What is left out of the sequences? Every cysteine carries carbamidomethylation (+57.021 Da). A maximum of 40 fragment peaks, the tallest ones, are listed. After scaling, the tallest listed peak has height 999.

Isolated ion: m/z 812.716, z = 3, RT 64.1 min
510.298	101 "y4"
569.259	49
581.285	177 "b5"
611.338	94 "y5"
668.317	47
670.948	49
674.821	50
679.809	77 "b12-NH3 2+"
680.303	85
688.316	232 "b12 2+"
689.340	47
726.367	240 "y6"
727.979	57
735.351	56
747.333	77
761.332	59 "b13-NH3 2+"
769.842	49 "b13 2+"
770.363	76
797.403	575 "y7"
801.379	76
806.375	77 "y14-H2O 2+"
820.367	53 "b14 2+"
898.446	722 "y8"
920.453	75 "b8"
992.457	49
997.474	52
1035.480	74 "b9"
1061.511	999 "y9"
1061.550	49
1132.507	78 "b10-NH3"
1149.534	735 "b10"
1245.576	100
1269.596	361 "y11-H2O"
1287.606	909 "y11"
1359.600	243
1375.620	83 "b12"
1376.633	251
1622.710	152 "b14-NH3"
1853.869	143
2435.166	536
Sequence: GTWVHPEIDNPEYTADTSIYK - very strong
Modified residues: none; Calculated mass: 2435.1281 Da; Intensity explained: 74%; Bonds covered: 10 of 20; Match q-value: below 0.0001; From protein: Calreticulin (LOC106573818, A0A1S3MP94); Protein positions: 288-308; Precursor neutral mass: 2435.126 Da; Order taken from the database: G1-H5, P6-I8, P11-E12, S18-K21

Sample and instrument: Proteins were proteolysed with trypsin. The experiment used timsTOF Pro as its mass spectrometer.